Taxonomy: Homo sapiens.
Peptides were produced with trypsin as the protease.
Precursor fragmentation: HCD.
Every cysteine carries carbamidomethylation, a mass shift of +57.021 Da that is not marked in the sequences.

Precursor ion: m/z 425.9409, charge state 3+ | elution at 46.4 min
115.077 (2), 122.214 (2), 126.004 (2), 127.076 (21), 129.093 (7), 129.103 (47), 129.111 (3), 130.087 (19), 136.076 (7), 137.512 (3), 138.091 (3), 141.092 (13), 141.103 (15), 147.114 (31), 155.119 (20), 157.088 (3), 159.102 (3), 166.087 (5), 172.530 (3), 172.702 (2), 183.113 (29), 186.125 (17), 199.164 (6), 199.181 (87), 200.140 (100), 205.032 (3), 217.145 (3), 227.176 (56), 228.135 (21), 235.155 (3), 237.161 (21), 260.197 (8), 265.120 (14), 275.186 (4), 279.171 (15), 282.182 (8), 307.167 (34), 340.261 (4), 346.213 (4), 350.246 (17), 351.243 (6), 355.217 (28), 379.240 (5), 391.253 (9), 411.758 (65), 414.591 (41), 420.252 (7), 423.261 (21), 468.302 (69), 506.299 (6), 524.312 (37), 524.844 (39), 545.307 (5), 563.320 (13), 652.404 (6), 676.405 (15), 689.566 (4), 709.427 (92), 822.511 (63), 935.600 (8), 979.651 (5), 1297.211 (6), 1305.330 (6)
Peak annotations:
ion	m/z
a2+	200.140
y6+	709.427
int(LL-CO)	199.181
y8++	468.302
y7++	411.758
y7+	822.511
int(LL)	227.176
y1-H2O+	129.103
y9++	524.844
y4+	524.312
y1+	147.114
y6++	355.217
y3+	423.261
b2+	228.135
y1-NH3+	130.087
int(GK)	186.125
int(TY)	265.120
y8+	935.600
y2+	260.197
imm. Y	136.076
y4-H2O+	506.299
y5+	652.404
int(LLL)	340.261
y6-H2O++	346.213
ID: NLLLLGKTYLK
Chance of being right: 99%
Monoisotopic mass: 1274.7962 Da | Cleavages seen: 9 of 10 | Protein's organism: Homo sapiens